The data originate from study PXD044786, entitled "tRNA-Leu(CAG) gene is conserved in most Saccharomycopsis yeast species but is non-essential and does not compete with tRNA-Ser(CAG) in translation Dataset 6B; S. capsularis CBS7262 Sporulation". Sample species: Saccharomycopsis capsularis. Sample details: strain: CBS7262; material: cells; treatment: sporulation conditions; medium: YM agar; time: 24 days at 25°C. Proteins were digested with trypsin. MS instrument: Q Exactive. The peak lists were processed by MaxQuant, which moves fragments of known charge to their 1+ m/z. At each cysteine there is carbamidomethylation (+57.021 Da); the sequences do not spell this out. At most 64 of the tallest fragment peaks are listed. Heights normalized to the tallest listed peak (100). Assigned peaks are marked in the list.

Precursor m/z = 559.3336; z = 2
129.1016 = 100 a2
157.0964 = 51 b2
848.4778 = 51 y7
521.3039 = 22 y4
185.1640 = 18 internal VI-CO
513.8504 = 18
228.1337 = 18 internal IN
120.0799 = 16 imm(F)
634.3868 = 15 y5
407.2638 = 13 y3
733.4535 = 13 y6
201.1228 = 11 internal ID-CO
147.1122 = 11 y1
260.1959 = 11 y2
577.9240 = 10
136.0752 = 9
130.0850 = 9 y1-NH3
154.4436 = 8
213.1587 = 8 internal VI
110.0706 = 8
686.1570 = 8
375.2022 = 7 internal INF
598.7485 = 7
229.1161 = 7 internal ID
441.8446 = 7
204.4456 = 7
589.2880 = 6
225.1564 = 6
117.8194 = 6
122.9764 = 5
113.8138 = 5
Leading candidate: GVIDVINFLK
Conf.: almost certain, 99%
Formula: C53H88N12O14
Theoretical neutral mass: 1116.6543 Da
Precursor error: -1.5 ppm
Intensity explained: 78%
Source protein: Mannosyltransferase (DASC09_005270, A0AAV5QEX4)
Location: 421-430
Measured neutral mass: 1116.653 Da
Stretches of unproven order: G1-V2